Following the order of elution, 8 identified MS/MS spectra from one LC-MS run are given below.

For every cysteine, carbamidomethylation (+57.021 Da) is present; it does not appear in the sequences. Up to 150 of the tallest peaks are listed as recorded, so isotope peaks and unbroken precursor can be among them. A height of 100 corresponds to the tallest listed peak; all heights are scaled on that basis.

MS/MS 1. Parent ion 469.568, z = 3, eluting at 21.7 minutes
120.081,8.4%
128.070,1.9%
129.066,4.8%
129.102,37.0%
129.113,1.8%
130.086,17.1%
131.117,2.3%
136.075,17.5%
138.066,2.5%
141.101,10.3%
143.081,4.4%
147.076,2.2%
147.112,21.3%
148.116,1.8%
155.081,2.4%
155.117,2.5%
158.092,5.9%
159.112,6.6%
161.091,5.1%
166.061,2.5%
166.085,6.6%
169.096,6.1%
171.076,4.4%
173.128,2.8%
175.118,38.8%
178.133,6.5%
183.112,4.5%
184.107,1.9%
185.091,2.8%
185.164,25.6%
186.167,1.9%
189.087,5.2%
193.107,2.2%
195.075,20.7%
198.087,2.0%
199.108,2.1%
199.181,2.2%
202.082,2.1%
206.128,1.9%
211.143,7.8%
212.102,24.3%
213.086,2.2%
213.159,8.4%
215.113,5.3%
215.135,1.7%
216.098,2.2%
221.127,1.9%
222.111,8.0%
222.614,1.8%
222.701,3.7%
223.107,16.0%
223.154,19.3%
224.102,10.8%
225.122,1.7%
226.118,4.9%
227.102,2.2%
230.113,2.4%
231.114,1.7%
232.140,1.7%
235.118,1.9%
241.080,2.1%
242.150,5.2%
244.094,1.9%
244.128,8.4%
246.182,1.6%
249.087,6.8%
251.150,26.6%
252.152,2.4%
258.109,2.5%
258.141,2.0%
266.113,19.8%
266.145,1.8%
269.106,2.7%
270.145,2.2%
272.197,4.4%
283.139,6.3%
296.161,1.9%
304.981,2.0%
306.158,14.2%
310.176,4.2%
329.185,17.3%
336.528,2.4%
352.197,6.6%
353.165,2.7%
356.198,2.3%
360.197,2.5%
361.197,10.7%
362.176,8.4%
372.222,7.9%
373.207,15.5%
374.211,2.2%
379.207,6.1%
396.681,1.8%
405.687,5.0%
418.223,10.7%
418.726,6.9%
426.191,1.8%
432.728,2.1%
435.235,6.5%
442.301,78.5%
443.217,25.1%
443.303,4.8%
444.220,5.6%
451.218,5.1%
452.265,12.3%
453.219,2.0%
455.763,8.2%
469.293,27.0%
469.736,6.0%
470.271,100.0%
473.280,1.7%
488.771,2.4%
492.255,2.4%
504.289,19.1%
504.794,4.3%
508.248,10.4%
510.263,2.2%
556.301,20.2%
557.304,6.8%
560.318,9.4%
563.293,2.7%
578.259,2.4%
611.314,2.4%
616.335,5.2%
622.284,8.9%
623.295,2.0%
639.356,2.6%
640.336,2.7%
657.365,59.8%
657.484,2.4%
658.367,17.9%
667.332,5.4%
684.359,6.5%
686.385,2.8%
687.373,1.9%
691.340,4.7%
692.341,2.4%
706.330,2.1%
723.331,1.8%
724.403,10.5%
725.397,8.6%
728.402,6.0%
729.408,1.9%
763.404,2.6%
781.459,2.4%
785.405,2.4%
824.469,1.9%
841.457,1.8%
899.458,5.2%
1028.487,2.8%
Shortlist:
1. HLQENTQLHMR - near certain
Intensity explained: 19%
Order not fixed by the main ion series: H1-L2
Annotation: y1 = 175.118, y2 = 306.158, y3 = 443.217, y3^2 = 222.111, y4 = 556.301, y5 = 684.359, y6 = 785.405, y8 = 1028.487, b2 = 251.150, b3 = 379.207, b4 = 508.248, b6^2 = 362.176, y1-17 = 158.092, y3-17 = 426.191, y5-17 = 667.332, b3-18 = 361.197, b6-18^2 = 353.165, a2 = 223.154, immonium R = 129.113, y3^2 M+1 = 222.614, b2 M+1 = 252.152, y3 M+1 = 444.220, y4 M+1 = 557.304

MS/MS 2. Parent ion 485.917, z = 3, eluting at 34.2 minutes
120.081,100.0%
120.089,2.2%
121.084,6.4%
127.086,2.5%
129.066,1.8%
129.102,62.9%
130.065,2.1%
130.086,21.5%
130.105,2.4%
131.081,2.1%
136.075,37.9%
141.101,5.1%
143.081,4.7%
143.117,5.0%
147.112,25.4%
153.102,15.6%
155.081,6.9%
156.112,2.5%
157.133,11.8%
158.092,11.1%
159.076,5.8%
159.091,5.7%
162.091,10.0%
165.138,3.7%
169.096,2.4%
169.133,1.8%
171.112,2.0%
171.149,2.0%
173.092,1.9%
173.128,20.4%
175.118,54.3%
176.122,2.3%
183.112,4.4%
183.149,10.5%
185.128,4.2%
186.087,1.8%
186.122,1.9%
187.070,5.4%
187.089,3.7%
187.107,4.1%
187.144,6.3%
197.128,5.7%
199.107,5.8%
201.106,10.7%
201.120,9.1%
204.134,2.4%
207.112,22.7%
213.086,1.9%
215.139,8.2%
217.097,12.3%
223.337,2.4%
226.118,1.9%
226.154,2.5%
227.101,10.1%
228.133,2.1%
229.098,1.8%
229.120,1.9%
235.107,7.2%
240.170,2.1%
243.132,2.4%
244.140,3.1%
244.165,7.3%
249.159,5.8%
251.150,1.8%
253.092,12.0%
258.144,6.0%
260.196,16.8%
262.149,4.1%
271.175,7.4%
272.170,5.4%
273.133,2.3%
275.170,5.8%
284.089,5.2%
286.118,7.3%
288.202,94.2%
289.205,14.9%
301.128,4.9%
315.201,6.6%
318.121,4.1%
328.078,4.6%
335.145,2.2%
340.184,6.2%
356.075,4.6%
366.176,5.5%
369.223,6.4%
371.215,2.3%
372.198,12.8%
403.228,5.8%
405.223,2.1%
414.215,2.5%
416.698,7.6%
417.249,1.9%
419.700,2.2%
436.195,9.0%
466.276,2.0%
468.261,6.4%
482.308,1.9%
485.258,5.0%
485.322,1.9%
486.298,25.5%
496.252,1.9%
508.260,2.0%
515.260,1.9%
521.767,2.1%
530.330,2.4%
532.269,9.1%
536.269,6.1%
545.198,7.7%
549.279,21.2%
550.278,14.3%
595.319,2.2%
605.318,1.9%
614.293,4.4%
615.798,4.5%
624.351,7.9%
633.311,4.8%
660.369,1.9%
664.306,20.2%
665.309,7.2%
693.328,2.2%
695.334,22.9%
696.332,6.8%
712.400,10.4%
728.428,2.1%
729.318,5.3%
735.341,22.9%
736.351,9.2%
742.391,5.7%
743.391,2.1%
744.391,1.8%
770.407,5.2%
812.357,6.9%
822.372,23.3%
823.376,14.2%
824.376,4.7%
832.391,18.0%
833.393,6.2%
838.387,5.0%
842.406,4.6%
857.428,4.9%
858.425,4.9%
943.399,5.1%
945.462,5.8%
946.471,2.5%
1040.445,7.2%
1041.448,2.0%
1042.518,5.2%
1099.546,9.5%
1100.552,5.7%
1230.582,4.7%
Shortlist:
1. KPMGPIHYEDIR - near certain
Intensity explained: 30%
Order not fixed by the main ion series: K1-P2
Annotation: y1 = 175.118, y2 = 288.202, y3 = 403.228, y4 = 532.269, y5 = 695.334, y6 = 832.391, y6^2 = 416.698, y7 = 945.462, y8 = 1042.518, y8^2 = 521.767, y9 = 1099.546, y10 = 1230.582, y10^2 = 615.798, b2 = 226.154, b4 = 414.215, b6 = 624.351, y1-17 = 158.092, y2-17 = 271.175, b7-18^2 = 372.198, int. PMG = 286.118, int. GPIH = 405.223, int. HYED = 545.198, int. PMGPIH = 633.311, immonium Y = 136.075, y1 M+1 = 176.122, y2 M+1 = 289.205, y5 M+1 = 696.332, y6 M+1 = 833.393, y7 M+1 = 946.471, y9 M+1 = 1100.552

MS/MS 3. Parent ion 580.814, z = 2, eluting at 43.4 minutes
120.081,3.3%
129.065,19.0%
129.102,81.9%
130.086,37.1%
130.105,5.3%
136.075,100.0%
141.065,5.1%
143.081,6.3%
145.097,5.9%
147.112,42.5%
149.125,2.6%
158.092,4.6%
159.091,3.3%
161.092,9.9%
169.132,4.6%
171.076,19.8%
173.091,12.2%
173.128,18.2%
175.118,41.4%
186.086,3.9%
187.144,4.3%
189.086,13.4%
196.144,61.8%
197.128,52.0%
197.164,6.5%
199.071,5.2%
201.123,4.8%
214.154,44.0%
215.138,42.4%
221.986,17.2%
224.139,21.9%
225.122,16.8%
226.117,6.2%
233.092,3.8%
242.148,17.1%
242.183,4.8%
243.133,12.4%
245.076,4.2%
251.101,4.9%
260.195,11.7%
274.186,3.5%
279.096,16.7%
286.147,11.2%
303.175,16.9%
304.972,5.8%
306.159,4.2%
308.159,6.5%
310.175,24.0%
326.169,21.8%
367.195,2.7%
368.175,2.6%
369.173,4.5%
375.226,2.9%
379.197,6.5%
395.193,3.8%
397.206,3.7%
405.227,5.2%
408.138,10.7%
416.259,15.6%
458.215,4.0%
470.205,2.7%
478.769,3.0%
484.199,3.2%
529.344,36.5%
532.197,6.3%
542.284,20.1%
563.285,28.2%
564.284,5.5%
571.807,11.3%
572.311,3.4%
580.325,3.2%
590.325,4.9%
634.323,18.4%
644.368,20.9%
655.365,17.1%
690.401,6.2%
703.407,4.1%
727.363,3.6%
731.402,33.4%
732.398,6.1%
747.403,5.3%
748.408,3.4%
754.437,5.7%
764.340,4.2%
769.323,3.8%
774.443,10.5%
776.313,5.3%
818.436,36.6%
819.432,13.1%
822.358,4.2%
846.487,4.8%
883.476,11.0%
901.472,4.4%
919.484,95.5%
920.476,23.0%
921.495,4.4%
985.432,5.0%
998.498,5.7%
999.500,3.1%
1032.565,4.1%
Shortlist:
1. QLTSSDLLQR - near certain
Intensity explained: 33%
Order not fixed by the main ion series: none
Annotation: y1 = 175.118, y2 = 303.175, y3 = 416.259, y4 = 529.344, y5 = 644.368, y6 = 731.402, y7 = 818.436, y8 = 919.484, y9 = 1032.565, b2 = 242.148, y1-17 = 158.092, y2-17 = 286.147, y8-18 = 901.472, b2-18 = 224.139, b2-17 = 225.122, b3-17 = 326.169, b7-18 = 727.363, a2 = 214.154, parent-18^2 = 571.807, parent-18^2 M+1 = 572.311, y7 M+1 = 819.432
Likely also present: EITALAPSTMK, charge 2, m/z 581.31; its peaks: y1 = 147.112, b2 = 243.133, y3 = 379.197, y5 = 563.285, y6 = 634.323, y7 = 747.403

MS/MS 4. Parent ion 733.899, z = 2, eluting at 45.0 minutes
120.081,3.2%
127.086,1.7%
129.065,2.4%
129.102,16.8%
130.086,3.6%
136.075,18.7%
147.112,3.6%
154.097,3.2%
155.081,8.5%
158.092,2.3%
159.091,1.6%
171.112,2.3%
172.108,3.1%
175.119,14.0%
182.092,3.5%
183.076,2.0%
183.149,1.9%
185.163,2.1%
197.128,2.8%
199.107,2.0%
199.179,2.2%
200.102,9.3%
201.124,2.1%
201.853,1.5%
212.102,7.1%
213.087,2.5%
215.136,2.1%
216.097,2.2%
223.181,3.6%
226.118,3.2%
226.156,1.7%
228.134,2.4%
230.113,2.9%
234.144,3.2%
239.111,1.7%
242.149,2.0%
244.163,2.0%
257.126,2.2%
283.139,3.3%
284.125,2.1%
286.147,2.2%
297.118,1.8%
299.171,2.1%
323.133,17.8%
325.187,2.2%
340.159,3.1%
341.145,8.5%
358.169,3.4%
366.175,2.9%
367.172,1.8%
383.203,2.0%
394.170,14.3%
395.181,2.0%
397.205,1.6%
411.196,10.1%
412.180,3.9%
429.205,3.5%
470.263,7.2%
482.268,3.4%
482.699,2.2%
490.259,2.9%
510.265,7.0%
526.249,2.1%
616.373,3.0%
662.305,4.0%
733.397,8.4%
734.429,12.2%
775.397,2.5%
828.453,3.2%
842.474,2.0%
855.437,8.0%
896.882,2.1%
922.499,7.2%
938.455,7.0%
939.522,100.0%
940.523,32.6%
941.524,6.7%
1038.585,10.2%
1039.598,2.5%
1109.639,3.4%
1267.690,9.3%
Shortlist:
1. QAGTAVPPEVQTLR - near certain
Intensity explained: 57%
Order not fixed by the main ion series: Q1-A2, P8-E9, V10-L13
Annotation: y1 = 175.119, y5 = 616.373, y7 = 842.474, y8 = 939.522, y8^2 = 470.263, y9 = 1038.585, y10 = 1109.639, y12 = 1267.690, b2 = 200.102, b3 = 257.126, b4 = 358.169, b5 = 429.205, y1-17 = 158.092, y8-17 = 922.499, b2-18 = 182.092, b2-17 = 183.076, b3-18 = 239.111, b4-18 = 340.159, b4-17 = 341.145, b5-18 = 411.196, b5-17 = 412.180, b6-18 = 510.265, a2 = 172.108, int. AG = 129.065, int. AV = 171.112, int. VP = 197.128, int. QT-18 = 212.102, int. TL = 215.136, int. VQ = 228.134, int. QT = 230.113, y8 M+1 = 940.523, y8 M+2 = 941.524

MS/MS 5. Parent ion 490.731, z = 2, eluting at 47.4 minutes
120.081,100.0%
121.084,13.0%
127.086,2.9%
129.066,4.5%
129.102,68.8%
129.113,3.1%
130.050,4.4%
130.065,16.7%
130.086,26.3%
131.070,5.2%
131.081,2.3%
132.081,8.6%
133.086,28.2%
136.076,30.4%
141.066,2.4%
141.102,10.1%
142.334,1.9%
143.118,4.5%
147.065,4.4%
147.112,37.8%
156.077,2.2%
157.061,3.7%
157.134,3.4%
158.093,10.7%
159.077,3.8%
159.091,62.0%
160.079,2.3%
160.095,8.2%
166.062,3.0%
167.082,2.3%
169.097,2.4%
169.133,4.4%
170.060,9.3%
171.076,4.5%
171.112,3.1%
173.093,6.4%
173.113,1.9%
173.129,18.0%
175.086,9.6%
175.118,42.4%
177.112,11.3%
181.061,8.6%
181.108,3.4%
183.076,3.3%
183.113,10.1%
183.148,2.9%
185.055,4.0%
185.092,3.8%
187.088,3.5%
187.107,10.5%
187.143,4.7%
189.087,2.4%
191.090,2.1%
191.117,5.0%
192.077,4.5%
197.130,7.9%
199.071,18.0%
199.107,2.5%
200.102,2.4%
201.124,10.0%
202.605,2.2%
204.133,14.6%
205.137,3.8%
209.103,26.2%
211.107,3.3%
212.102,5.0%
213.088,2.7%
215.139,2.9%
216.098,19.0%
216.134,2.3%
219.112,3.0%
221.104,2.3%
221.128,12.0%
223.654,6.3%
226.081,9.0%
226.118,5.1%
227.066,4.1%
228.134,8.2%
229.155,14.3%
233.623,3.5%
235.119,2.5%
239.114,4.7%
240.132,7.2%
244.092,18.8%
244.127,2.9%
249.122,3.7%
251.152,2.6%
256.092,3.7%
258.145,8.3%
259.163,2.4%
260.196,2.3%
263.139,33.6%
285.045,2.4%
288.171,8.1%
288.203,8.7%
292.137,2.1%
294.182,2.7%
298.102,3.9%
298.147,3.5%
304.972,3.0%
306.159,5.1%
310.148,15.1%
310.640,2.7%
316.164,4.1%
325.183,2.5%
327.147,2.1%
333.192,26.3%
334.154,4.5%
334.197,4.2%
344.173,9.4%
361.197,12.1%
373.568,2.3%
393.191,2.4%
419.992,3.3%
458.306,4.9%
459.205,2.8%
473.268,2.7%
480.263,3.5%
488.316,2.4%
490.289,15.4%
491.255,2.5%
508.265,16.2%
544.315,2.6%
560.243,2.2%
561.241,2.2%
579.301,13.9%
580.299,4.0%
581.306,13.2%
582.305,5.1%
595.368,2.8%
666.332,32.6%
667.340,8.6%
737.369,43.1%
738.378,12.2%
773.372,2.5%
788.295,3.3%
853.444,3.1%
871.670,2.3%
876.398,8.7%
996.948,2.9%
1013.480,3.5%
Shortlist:
1. NEASAFWR - near certain
Intensity explained: 35%
Order not fixed by the main ion series: N1-E2
Annotation: y1 = 175.118, y2 = 361.197, y3 = 508.265, y4 = 579.301, y5 = 666.332, y6 = 737.369, b2 = 244.092, y1-17 = 158.093, y2-17 = 344.173, b2-18 = 226.081, b2-17 = 227.066, b3-17 = 298.102, a2 = 216.098, immonium F = 120.081, immonium R = 129.113, immonium W = 159.091, immonium F M+1 = 121.084, immonium W M+1 = 160.095, y4 M+1 = 580.299, y5 M+1 = 667.340, y6 M+1 = 738.378

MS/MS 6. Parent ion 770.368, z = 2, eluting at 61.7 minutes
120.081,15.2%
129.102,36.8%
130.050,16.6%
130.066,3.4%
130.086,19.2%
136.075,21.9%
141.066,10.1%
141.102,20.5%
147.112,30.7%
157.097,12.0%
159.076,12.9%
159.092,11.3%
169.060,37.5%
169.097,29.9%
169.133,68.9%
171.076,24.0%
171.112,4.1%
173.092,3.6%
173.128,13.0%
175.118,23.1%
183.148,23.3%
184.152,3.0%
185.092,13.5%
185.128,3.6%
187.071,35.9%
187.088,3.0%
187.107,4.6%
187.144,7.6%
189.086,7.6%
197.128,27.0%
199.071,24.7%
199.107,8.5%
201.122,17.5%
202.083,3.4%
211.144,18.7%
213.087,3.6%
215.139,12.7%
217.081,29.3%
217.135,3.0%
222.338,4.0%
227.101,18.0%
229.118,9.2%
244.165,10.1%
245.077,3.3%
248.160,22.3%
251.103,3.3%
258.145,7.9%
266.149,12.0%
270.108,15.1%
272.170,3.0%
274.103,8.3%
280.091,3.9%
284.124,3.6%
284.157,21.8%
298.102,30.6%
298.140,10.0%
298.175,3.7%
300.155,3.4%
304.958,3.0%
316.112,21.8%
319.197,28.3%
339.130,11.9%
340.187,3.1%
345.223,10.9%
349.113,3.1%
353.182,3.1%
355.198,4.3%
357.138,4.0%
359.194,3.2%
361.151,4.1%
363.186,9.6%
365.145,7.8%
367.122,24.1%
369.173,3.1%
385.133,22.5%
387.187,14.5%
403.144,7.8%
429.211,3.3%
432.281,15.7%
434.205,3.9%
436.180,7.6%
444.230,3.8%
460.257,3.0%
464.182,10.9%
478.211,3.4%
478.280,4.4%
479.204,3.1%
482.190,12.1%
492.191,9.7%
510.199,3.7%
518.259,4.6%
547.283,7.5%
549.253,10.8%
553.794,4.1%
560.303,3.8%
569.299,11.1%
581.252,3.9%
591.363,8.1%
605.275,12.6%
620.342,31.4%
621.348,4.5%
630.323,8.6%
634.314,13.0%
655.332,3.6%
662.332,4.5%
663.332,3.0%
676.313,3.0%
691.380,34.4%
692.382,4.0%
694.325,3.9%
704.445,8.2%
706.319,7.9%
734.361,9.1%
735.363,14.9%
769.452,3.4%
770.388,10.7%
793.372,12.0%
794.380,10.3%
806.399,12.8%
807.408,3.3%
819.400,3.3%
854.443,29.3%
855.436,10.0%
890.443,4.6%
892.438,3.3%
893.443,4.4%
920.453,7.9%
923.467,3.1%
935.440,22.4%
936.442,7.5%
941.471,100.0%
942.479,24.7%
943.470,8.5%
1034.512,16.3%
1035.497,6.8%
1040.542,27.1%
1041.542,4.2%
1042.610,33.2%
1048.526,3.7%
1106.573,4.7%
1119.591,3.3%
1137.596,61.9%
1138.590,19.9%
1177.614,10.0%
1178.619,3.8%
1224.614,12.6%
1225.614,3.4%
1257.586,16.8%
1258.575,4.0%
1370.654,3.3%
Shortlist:
1. EGESPVSYAGMLATK - near certain
Intensity explained: 42%
Order not fixed by the main ion series: E1-G2, G10-M11
Annotation: y1 = 147.112, y2 = 248.160, y3 = 319.197, y4 = 432.281, y6 = 620.342, y7 = 691.380, y8 = 854.443, y9 = 941.471, y10 = 1040.542, y11 = 1137.596, y11^2 = 569.299, y12 = 1224.614, b2 = 187.071, b3 = 316.112, b4 = 403.144, y1-18 = 129.102, y1-17 = 130.086, y9-18 = 923.467, y11-18 = 1119.591, y11-18^2 = 560.303, b2-18 = 169.060, b3-18 = 298.102, b4-18 = 385.133, b5-18 = 482.190, b6-18 = 581.252, a2 = 159.076, int. SPV-18 = 266.149, int. GES = 274.103, int. SPV = 284.157, int. PVSYA = 518.259, immonium Y = 136.075, y6 M+1 = 621.348, y7 M+1 = 692.382, y9 M+1 = 942.479, y10 M+1 = 1041.542, y11 M+1 = 1138.590, y12 M+1 = 1225.614
Likely also present: LVQHILGTEDAVVEATSSDAVR, charge 3, m/z 770.73; its peaks: y1 = 175.118, y3 = 345.223, y5 = 547.283, b5 = 591.363, y6 = 634.314, b6 = 704.445, y7 = 735.363, y8 = 806.399, y9 = 935.440, y10 = 1034.512, b10 = 1106.573, b11 = 1177.614

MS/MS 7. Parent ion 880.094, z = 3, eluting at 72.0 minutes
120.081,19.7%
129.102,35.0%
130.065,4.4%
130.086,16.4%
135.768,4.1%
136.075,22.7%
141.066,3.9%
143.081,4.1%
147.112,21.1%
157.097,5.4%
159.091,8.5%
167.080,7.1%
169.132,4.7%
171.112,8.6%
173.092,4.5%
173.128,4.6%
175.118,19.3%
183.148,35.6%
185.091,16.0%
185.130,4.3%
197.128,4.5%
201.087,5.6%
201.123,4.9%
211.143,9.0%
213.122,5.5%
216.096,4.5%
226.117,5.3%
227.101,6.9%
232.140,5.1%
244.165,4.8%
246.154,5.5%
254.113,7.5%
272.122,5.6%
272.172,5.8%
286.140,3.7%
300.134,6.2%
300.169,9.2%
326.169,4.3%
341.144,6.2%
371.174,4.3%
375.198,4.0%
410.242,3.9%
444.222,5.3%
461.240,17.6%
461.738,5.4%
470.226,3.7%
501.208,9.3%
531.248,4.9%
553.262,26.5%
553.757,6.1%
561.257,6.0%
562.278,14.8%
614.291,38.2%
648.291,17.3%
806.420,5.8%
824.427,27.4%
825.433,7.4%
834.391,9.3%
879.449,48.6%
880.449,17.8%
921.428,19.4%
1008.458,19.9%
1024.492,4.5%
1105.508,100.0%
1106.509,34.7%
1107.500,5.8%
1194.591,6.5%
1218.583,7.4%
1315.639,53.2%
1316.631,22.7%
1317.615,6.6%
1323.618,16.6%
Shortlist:
1. EAYHLPLPMAAEPLPSSSVSGEEAR - near certain
Intensity explained: 67%
Order not fixed by the main ion series: E1-A2, Y3-H4, P6-L7, M9-A10, S18-V19, G21-E22
Annotation: y1 = 175.118, y2 = 246.154, y3 = 375.198, y5 = 561.257, y6 = 648.291, y8 = 834.391, y9 = 921.428, y10 = 1008.458, y11 = 1105.508, y11^2 = 553.262, y12 = 1218.583, y13 = 1315.639, b2 = 201.087, b4 = 501.208, b5 = 614.291, b7 = 824.427, b8^2 = 461.240, b10^2 = 562.278, b11 = 1194.591, b12 = 1323.618, b7-18 = 806.420, a2 = 173.092, int. AA = 143.081, int. PS-28 = 157.097, int. PS-18 = 167.080, int. LP-28 = 183.148, int. PS = 185.091, int. LP = 211.143, int. EP = 227.101, int. AAE-18 = 254.113, int. AAE = 272.122, int. PMA = 300.134, int. PMAA = 371.174, immonium Y = 136.075, b8^2 M+1 = 461.738, b7 M+1 = 825.433, y11 M+1 = 1106.509, y13 M+1 = 1316.631

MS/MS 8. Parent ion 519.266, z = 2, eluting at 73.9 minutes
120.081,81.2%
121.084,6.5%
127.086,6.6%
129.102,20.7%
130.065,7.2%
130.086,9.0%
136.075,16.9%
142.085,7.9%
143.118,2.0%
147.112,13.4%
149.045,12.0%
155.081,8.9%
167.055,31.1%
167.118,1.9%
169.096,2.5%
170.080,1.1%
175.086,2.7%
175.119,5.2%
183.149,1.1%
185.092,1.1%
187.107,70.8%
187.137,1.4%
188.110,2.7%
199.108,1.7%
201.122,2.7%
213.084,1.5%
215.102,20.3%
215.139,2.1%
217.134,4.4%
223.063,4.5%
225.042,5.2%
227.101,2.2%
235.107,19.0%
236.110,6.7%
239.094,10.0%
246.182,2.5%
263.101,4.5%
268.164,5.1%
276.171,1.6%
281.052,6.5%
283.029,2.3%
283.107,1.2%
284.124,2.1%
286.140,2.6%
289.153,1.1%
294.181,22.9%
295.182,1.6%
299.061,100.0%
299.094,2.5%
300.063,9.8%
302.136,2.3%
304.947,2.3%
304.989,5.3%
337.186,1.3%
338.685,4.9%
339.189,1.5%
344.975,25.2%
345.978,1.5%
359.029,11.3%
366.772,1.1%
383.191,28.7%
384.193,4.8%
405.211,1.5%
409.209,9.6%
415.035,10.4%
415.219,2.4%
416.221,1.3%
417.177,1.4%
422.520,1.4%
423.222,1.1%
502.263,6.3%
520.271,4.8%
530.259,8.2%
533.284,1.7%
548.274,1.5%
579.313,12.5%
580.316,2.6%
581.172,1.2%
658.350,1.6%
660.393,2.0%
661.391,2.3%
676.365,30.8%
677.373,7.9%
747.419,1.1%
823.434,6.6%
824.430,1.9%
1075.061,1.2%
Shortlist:
1. DVFPGIDFK - near certain
Intensity explained: 49%
Order not fixed by the main ion series: D1-V2, G5-I6
Annotation: y1 = 147.112, y2 = 294.181, y3 = 409.209, y5 = 579.313, y6 = 676.365, y6^2 = 338.685, y7 = 823.434, b2 = 215.102, y1-18 = 129.102, y1-17 = 130.086, y2-18 = 276.171, y6-18 = 658.350, a2 = 187.107, int. PGI = 268.164, int. GID = 286.140, int. PGID = 383.191, int. PGIDF = 530.259, immonium F = 120.081, immonium F M+1 = 121.084, a2 M+1 = 188.110, y2 M+1 = 295.182, y6^2 M+1 = 339.189, int. PGID M+1 = 384.193, y5 M+1 = 580.316, y6 M+1 = 677.373

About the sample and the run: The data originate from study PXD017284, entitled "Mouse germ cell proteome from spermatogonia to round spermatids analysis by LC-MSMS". The biological source of the sample is Mus musculus. Recorded for this sample: material: male germ cells; fraction: fraction 2. The peptides result from digestion with trypsin. The spectra come from Q Exactive HF, and fragmentation was by HCD.